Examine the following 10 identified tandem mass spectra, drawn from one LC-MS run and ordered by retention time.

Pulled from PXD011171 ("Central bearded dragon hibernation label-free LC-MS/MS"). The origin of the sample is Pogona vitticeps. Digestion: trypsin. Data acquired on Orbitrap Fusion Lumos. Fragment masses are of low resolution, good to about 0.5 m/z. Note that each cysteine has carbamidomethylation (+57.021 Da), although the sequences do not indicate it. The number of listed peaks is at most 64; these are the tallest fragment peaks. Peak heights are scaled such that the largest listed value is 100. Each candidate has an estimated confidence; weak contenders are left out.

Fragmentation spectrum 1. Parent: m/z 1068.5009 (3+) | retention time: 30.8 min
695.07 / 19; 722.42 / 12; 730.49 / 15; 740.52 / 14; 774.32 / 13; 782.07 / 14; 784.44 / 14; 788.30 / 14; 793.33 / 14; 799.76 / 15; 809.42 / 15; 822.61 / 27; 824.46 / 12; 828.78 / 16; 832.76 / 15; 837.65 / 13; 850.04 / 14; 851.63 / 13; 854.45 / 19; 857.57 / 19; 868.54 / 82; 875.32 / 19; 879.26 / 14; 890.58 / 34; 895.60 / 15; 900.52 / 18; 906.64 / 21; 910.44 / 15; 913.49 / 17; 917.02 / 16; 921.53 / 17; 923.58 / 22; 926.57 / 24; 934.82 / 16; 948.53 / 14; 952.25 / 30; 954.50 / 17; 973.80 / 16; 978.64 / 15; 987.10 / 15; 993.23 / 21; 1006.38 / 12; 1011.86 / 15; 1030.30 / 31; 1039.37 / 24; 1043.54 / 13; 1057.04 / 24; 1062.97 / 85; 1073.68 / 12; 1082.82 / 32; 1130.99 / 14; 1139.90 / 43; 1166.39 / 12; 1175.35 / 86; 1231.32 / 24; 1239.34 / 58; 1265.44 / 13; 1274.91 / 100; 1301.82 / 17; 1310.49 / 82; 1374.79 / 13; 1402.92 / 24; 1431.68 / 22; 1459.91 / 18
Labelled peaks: [(1073.68, "y10"), (695.07, "y15++"), (730.49, "y16++"), (923.58, "y21++"), (952.25, "y22++"), (1039.37, "y24++"), (1082.82, "y25++"), (1139.90, "y26++"), (1175.35, "y27++"), (1239.34, "y28++"), (1274.91, "y29++"), (1310.49, "y30++"), (1402.92, "y32++"), (926.57, "b13"), (1459.91, "y16 or y34++")]
Suggested sequence: GGGGGGGGQAAQANSSSGGGSGQAGSGGGSGSAAKQLRR
How sure: 90%
Theoretical neutral mass: 3202.4808 Da
Intensity explained: 38%
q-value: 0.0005
Protein match: SERPINE1 mRNA-binding protein 1 isoform X1 (SERBP1, A0A6J0TVA7)
Protein positions: 59-97
Observed mass: 3202.481 Da

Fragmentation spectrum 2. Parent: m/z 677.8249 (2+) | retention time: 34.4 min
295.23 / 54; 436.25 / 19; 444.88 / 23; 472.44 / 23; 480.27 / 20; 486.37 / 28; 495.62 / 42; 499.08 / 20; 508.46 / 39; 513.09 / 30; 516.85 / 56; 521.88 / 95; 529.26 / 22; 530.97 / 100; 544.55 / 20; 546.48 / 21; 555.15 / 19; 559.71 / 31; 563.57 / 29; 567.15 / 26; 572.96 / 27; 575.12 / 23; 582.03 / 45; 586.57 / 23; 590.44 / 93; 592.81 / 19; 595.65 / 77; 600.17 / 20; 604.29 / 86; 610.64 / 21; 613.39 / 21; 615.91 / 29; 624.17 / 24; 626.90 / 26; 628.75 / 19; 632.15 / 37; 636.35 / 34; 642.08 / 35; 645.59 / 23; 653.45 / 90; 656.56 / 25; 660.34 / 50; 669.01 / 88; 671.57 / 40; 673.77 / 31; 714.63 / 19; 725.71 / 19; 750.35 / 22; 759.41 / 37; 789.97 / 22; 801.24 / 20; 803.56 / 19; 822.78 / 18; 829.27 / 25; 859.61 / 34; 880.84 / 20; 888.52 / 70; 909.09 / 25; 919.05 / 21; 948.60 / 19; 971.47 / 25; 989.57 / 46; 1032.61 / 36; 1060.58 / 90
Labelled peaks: [(295.23, "y2"), (759.41, "b6"), (888.52, "b7"), (989.57, "b8"), (1060.58, "b9"), (530.97, "b9++"), (613.39, "b5-H2O"), (971.47, "b8-H2O"), (669.01, "p-H2O++")]
Suggested sequence: CVRKSQETAFE
How sure: 98%
Theoretical neutral mass: 1353.6347 Da
Intensity explained: 23%
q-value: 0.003
Protein match: Ubiquitin-conjugating enzyme E2 G1 (UBE2G1, A0A6J0VAZ9)
Protein positions: 160-170
Observed mass: 1353.635 Da

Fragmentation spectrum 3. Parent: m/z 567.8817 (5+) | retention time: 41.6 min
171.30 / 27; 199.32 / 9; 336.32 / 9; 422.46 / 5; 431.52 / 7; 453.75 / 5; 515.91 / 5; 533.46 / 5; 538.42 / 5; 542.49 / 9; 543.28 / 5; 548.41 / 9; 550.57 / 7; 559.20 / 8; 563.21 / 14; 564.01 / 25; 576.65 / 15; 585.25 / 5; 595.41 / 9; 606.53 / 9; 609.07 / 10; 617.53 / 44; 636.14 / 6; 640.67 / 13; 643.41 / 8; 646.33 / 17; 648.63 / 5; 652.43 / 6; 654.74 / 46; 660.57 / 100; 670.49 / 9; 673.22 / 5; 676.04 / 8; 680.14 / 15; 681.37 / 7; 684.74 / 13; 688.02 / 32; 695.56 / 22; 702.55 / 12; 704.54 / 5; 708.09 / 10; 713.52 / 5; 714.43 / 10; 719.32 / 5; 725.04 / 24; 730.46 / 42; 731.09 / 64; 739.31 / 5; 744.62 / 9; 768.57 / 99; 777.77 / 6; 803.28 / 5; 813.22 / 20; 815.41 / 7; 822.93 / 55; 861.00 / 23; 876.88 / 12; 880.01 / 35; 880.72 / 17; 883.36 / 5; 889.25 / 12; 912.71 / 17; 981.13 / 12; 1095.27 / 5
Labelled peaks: [(538.42, "y4"), (595.41, "y5"), (680.14, "y11++"), (744.62, "y12++"), (813.22, "y13++"), (876.88, "y14++"), (585.25, "y14+++"), (912.71, "y15++"), (981.13, "y16++"), (654.74, "y16+++"), (1095.27, "y18++"), (861.00, "y21+++"), (880.01, "y22+++"), (199.32, "b2"), (606.53, "b11++"), (739.31, "b13++"), (714.43, "y6-H2O"), (542.49, "b10++ or y13+++"), (730.46, "y18+++ or b13-H2O++")]
Suggested sequence: VVGDYIEVHAKHEERPDEHGYISR
How sure: 90%
Theoretical neutral mass: 2834.3736 Da
Intensity explained: 28%
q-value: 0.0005
Protein match: Heat shock protein beta-6 (HSPB6, A0A6J0VBQ9)
Protein positions: 92-115
Observed mass: 2834.372 Da

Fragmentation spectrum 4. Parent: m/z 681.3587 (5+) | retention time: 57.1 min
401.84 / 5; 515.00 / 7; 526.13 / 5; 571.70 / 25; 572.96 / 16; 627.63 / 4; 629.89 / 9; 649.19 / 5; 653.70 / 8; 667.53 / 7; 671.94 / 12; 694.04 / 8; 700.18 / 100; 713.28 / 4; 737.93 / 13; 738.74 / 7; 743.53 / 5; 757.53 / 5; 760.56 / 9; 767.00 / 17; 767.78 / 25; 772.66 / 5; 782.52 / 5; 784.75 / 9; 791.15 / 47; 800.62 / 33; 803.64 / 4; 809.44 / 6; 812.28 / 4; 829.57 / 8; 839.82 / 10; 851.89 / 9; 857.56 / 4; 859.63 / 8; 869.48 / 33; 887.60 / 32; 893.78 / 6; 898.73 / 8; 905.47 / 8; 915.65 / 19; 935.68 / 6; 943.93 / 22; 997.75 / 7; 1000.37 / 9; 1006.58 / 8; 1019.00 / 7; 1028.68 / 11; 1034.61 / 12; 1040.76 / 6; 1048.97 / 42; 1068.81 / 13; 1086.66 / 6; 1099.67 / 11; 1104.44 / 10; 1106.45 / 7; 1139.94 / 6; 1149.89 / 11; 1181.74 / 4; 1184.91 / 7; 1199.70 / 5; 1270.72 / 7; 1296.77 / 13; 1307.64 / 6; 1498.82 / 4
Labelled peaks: [(800.62, "y7"), (915.65, "y8"), (1028.68, "y9"), (515.00, "y9++"), (1099.67, "y10"), (943.93, "y17++"), (1000.37, "y18++"), (1048.97, "y19++"), (1106.45, "y20++"), (737.93, "y20+++"), (1149.89, "y21++"), (767.00, "y21+++"), (839.82, "y23+++"), (887.60, "b8"), (1034.61, "b9"), (1307.64, "b12"), (1181.74, "y11-NH3"), (869.48, "b8-H2O")]
Suggested sequence: NVREATESFASDPITYRPVAVALDTKGPEIR
How sure: 90%
Theoretical neutral mass: 3401.7579 Da
Intensity explained: 38%
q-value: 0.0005
Protein match: Pyruvate kinase (PKM, A0ABM5EXZ5)
Protein positions: 128-158
Observed mass: 3401.757 Da

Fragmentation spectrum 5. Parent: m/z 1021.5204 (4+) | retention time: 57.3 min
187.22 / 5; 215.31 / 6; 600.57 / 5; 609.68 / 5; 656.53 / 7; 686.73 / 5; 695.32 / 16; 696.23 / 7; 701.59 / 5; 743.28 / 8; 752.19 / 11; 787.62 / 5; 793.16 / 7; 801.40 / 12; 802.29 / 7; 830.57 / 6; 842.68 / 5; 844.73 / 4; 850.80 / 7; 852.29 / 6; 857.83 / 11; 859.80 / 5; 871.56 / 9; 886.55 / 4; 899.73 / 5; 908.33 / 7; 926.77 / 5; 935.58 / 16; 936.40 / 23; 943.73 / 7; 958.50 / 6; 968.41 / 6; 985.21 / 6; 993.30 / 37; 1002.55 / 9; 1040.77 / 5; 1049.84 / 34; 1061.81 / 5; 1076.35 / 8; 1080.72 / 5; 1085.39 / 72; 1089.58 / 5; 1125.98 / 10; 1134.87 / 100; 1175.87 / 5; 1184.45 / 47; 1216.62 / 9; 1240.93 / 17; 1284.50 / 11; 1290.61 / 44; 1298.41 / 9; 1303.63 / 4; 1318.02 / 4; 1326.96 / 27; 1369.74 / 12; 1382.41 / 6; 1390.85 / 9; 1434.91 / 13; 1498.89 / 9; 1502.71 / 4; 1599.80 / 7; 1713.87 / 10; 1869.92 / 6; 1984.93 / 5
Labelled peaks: [(701.59, "y6"), (830.57, "y7"), (943.73, "y8"), (1080.72, "y9"), (1369.74, "y12"), (1498.89, "y13"), (1599.80, "y14"), (1713.87, "y15"), (857.83, "y15++"), (1869.92, "y17"), (935.58, "y17++"), (1984.93, "y18"), (1049.84, "y19++"), (1134.87, "y21++"), (1184.45, "y22++"), (1240.93, "y23++"), (1298.41, "y24++"), (1326.96, "y25++"), (1390.85, "y26++"), (1290.61, "y37+++"), (215.31, "b2"), (1216.62, "b12"), (1303.63, "b13"), (1502.71, "b30++"), (187.22, "a2"), (993.30, "b20++ or y18++"), (1085.39, "y20++ or b32+++"), (1125.98, "y21-H2O++ or y21-NH3++")]
Suggested sequence: ITPGSKSAQSQMSQGDLVVAIDGVNTEGMTHLEAQNKIK
How sure: 99%
Theoretical neutral mass: 4082.0412 Da
Intensity explained: 67%
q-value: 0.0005
Protein match: LIM domain-binding protein 3 isoform X1 (LDB3, A0A6J0ULN4)
Protein positions: 32-70
Observed mass: 4082.052 Da

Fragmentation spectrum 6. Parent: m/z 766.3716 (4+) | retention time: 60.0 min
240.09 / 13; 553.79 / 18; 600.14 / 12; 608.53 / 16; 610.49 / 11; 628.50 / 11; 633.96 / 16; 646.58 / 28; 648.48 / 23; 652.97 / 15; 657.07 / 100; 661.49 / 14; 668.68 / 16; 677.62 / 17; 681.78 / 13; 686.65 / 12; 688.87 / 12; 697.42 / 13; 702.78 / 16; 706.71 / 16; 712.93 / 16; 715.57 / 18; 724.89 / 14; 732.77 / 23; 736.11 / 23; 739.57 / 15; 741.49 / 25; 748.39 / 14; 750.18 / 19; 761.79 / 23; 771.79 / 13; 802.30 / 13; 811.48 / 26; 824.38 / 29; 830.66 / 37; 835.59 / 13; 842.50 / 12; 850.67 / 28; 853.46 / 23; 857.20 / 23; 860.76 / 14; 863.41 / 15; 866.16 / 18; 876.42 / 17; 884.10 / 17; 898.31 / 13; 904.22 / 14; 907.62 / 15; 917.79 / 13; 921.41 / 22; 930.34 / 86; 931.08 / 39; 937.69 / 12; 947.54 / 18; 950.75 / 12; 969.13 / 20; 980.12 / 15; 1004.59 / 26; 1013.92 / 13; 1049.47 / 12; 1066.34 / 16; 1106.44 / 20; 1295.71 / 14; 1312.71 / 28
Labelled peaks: [(947.54, "y9"), (1004.59, "y10"), (608.53, "y12++"), (1312.71, "y13"), (657.07, "y13++"), (824.38, "b7"), (921.41, "b8"), (1049.47, "b10"), (1106.44, "b11"), (553.79, "b11++"), (610.49, "b12++"), (811.48, "b16++"), (1295.71, "y13-NH3")]
Suggested sequence: SGRFSCEPAGGLTSLTEPPNGPGFGVRSDL
How sure: 90%
Theoretical neutral mass: 3061.4563 Da
Intensity explained: 26%
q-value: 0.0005
Protein match: NADH dehydrogenase [ubiquinone] flavoprotein 2, mitochondrial (NDUFV2, A0A6J0TPX2)
Protein positions: 216-245
Observed mass: 3061.457 Da

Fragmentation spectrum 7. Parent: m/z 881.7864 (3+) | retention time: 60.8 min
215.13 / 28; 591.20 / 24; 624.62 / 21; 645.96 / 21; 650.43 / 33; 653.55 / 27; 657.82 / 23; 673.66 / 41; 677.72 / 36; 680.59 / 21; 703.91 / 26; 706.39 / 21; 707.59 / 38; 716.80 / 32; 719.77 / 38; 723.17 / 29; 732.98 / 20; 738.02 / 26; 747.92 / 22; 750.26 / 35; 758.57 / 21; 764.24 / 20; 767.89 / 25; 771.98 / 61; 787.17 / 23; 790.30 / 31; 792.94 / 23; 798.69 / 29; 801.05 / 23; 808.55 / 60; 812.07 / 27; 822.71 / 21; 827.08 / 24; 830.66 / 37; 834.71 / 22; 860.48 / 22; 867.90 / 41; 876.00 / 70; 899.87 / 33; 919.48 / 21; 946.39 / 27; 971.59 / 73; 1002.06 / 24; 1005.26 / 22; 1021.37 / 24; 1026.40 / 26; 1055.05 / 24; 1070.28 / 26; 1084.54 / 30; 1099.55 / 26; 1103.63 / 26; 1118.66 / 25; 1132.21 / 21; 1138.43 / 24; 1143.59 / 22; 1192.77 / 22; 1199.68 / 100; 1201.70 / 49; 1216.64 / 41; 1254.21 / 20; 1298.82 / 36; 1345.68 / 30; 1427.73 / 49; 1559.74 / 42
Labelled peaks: [(707.59, "y6"), (808.55, "y7"), (971.59, "y8"), (1084.54, "y9"), (1199.68, "y10"), (1298.82, "y11"), (1427.73, "y12"), (764.24, "y13++"), (1026.40, "y18++"), (1070.28, "y19++"), (919.48, "b8"), (1216.64, "b11"), (1345.68, "b12"), (673.66, "b12++"), (723.17, "b13++"), (1559.74, "b14"), (1118.66, "y20-H2O++"), (1099.55, "b10-H2O"), (215.13, "a2"), (876.00, "p-H2O+++")]
Suggested sequence: EIFDSRGNPTVEVDLYTSKGLFR
How sure: 99%
Theoretical neutral mass: 2642.3340 Da
Intensity explained: 41%
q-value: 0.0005
Protein match: phosphopyruvate hydratase (LOC110073260, A0A6J0SSP7)
Protein positions: 49-71
Observed mass: 2642.337 Da

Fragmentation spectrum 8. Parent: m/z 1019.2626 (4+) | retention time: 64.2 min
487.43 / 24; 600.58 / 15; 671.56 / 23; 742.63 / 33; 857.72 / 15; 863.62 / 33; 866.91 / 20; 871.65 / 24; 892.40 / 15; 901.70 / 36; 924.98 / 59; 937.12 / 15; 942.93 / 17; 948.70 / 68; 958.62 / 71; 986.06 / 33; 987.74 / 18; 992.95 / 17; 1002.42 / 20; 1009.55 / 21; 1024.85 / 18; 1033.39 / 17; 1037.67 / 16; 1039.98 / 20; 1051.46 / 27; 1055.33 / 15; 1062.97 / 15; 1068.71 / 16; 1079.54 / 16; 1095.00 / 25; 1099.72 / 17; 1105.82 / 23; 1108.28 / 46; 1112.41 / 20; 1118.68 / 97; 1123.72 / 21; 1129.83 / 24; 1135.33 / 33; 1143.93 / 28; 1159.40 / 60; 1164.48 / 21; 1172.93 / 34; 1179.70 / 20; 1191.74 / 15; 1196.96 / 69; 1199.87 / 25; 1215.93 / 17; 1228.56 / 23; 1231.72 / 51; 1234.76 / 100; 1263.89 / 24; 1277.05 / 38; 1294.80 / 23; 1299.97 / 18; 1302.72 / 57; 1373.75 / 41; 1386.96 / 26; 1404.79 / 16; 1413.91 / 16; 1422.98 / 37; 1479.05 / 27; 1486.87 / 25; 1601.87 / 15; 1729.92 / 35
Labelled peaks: [(600.58, "y5"), (671.56, "y6"), (742.63, "y7"), (871.65, "y8"), (958.62, "y9"), (1118.68, "y10"), (1231.72, "y11"), (1302.72, "y12"), (1373.75, "y13"), (1486.87, "y14"), (1601.87, "y15"), (1729.92, "y17"), (892.40, "y26+++"), (1234.76, "y35+++"), (1277.05, "y36+++"), (1002.42, "b9"), (1055.33, "b19++"), (1123.72, "b20++"), (1294.80, "b24++"), (863.62, "b24+++"), (1386.96, "b26++"), (924.98, "b26+++"), (948.70, "b27+++"), (1479.05, "b28++"), (1068.71, "b30+++"), (487.43, "y4 or b4"), (1172.93, "b21++ or y33+++"), (1196.96, "y34+++ or b34+++")]
Suggested sequence: NMKLADDVDLERVANETHGHVGADLAALCSEAALQAIR
How sure: 99%
Theoretical neutral mass: 4073.0059 Da
Intensity explained: 56%
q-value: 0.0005
Protein match: vesicle-fusing ATPase (LOC110082643, A0ABM5FM00)
Protein positions: 388-425
Observed mass: 4073.021 Da

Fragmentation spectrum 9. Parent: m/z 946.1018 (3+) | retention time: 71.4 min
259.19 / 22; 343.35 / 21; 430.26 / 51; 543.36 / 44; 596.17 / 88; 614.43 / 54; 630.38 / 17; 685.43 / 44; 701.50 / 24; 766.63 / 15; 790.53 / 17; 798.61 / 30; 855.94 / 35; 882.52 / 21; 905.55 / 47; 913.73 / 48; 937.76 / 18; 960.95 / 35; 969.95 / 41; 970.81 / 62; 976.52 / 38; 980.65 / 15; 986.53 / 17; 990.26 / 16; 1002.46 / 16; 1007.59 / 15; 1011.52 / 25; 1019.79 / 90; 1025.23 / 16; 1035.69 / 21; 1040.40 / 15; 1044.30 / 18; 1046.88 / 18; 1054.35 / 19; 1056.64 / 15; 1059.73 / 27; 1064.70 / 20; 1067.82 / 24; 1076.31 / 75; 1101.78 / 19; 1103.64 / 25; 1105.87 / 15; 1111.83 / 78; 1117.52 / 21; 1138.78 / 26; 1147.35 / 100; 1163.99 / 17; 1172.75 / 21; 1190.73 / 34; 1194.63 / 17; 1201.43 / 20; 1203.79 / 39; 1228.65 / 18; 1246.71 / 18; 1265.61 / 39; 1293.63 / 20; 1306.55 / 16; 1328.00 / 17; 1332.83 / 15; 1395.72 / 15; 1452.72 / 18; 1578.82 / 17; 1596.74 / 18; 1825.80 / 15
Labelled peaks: [(343.35, "y3"), (630.38, "y6"), (701.50, "y7"), (905.55, "y9"), (976.52, "y10"), (1395.72, "y13"), (1452.72, "y14"), (1596.74, "y16"), (855.94, "y17++"), (1825.80, "y18"), (913.73, "y18++"), (1011.52, "b10"), (1246.71, "y12-H2O"), (1059.73, "b21-H2O++")]
Suggested sequence: ADEEIAALVVDNGSGMCKAGFAGDDAPR
How sure: 90%
Theoretical neutral mass: 2835.2804 Da
Intensity explained: 19%
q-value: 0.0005
Observed mass: 2835.284 Da

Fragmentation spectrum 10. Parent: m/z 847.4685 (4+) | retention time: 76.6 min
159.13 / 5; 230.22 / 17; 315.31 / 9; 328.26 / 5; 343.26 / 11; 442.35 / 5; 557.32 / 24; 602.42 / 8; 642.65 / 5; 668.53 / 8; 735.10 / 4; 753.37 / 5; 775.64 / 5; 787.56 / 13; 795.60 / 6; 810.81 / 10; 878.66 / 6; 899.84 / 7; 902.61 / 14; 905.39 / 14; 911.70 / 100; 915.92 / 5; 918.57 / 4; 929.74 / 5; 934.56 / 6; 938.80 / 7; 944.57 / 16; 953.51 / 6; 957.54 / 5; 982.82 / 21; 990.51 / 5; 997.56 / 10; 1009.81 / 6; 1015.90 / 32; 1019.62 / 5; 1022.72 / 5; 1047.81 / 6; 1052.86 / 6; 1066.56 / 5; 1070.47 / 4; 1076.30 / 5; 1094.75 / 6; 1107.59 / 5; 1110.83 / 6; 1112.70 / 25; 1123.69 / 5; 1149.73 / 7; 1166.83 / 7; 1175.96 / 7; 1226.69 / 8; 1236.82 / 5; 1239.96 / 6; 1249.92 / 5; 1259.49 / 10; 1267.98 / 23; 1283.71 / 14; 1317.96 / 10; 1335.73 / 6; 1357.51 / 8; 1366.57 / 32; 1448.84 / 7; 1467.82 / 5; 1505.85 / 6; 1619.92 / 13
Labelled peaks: [(602.42, "y6"), (787.56, "y8"), (902.61, "y9"), (1112.70, "y11"), (1226.69, "y12"), (1283.71, "y13"), (642.65, "y13++"), (1467.82, "y15"), (1110.83, "y22++"), (1239.96, "y24++"), (1267.98, "y25++"), (1317.96, "y26++"), (1366.57, "y27++"), (944.57, "y28+++"), (982.82, "y29+++"), (1015.90, "y30+++"), (159.13, "b2"), (230.22, "b3"), (343.26, "b4"), (442.35, "b5"), (557.32, "b6"), (753.37, "b8"), (1052.86, "b21++"), (1094.75, "y11-H2O"), (1259.49, "y25-H2O++"), (1357.51, "y27-H2O++"), (905.39, "y27-H2O+++"), (1149.73, "b12-H2O"), (315.31, "a4"), (997.56, "y20++ or y10-H2O")]
Suggested sequence: TGAIVDVPVGEELLGRVVDALGNPIDGKGPITSK
How sure: 99%
Theoretical neutral mass: 3385.8457 Da
Intensity explained: 56%
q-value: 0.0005
Protein match: ATP synthase subunit alpha (ATP5F1A, A0ABM5FUJ3)
Protein positions: 134-167
Observed mass: 3385.845 Da